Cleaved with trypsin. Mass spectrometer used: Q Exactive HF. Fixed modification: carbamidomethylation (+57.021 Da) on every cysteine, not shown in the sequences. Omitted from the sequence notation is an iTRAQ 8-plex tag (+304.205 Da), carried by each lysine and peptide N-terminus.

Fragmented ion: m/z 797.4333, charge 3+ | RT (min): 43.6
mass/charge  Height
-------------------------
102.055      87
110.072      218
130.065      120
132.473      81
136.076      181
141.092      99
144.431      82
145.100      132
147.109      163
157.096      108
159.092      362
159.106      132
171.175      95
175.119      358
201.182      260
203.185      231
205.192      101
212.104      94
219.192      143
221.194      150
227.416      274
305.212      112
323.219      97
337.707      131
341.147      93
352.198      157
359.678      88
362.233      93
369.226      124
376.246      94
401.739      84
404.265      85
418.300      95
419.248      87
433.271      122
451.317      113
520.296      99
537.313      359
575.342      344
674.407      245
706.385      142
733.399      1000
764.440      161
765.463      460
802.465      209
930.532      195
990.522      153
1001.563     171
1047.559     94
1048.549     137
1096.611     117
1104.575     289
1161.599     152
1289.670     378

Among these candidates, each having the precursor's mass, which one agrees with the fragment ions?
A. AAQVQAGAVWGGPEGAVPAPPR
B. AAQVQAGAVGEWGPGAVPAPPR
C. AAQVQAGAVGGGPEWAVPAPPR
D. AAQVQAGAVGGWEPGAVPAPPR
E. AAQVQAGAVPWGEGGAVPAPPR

Answer: A
Ion matches (b and y): 13 for A, 11 for B, 9 for C, 11 for D and 10 for E.

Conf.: 99%
Assignments: 102.06 = E immonium; 159.09 = W immonium; 175.12 = y1; 212.10 = GGP internal; 305.21 = whole tag; 341.15 = GGPE internal; 352.20 = y3-NH3; 369.23 = y3; 376.25 = b1; 520.30 = y5-NH3; 537.31 = y5; 575.34 = b3; 674.41 = b4; 764.44 = y8; 802.47 = b5; 930.53 = b7; 990.52 = y10; 1001.56 = b8; 1047.56 = y11; 1104.58 = y12